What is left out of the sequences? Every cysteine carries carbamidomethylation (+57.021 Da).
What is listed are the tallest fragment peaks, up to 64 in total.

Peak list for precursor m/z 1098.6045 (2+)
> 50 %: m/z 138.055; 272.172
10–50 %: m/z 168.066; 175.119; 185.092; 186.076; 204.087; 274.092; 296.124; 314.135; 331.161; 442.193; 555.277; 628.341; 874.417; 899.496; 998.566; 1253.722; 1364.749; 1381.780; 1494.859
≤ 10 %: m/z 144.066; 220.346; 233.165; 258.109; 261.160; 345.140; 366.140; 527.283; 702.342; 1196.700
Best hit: FLPSEQIQGVVVSAINLEPR - very strong, 99%
Formula: C99H162N26O30 | Calculated monoisotopic mass: 2195.1950 Da | Error: -0.3 ppm | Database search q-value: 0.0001 | Organism: Equus caballus | Neutral mass: 2195.194 Da
Marked peaks: {"272.17": "y2", "442.19": "internal-PSEQ", "1253.72": "y12", "1381.78": "y13", "998.57": "y9", "899.50": "y8", "296.12": "internal-PSE-H2O", "1494.86": "y14", "185.09": "internal-PS", "555.28": "internal-PSEQI", "314.14": "internal-PSE", "628.34": "y5", "1364.75": "y13-NH3", "175.12": "y1", "258.11": "internal-EQ", "233.17": "a2", "702.34": "b6", "345.14": "internal-SEQ", "261.16": "b2", "1196.70": "y11"}

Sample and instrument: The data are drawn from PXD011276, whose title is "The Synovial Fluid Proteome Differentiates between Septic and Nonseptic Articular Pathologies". This sample is of Equus caballus origin. Digest: trypsin. The spectra were recorded on Q Exactive.